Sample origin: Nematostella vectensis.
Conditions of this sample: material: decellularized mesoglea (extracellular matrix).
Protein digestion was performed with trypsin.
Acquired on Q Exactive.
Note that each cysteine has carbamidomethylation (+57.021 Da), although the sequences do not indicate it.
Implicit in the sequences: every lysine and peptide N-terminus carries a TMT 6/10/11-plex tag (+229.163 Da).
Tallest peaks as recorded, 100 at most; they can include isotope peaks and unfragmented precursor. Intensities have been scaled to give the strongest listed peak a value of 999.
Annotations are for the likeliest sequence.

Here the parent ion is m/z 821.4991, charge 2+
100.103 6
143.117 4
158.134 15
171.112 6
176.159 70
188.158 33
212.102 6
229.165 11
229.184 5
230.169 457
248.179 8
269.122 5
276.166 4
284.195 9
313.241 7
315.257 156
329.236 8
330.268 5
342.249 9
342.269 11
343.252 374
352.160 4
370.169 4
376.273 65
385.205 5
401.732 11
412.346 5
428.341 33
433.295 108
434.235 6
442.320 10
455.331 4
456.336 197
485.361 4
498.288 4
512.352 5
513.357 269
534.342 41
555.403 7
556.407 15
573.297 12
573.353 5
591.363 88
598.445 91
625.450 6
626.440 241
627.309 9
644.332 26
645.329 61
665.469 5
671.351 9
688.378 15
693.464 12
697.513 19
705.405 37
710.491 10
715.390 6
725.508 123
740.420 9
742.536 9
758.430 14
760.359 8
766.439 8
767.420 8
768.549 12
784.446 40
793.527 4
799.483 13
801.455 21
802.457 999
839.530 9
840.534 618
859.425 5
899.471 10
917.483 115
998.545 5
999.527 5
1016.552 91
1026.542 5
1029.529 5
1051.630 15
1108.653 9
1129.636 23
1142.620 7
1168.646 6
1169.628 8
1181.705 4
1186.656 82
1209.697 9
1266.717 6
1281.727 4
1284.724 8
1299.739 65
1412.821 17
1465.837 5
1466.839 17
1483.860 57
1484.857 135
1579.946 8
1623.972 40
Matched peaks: 143.117 internal-LG-CO; 171.112 internal-LG; 212.102 internal-PN; 230.169 tag ion; 269.122 internal-PNG; 284.195 internal-LGI; 315.257 a1; 343.252 b1; 370.169 internal-PNGT; 376.273 y1; 385.205 internal-GIVD; 401.732 y6 2+; 428.341 a2; 433.295 y2; 456.336 b2; 485.361 a3; 513.357 b3; 534.342 y3; 573.353 y4-H2O; 591.363 y4; 598.445 a4; 626.440 b4; 688.378 y5-NH3; 697.513 a5; 705.405 y5; 725.508 b5; 784.446 y6-H2O; 802.457 y6; 840.534 b6; 899.471 y7-H2O; 917.483 y7; 998.545 y8-H2O; 999.527 y8-NH3; 1016.552 y8; 1051.630 b8; 1108.653 b9; 1129.636 y9; 1168.646 y10-H2O; 1169.628 y10-NH3; 1181.705 a10; 1186.656 y10; 1209.697 b10; 1266.717 b11; 1281.727 y11-H2O; 1299.739 y11
Candidate: LLGIVDPNGTGK
Reliability: confident, 99%
Competing matches: none found
Molecular formula: C68[13C]8H130N16[15N]2O21
Calculated mass: 1640.9867 Da
Intensity explained: 84%
Cleavages seen: 11 of 11
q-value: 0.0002
Observed mass: 1640.984 Da
Stretches of unproven order: none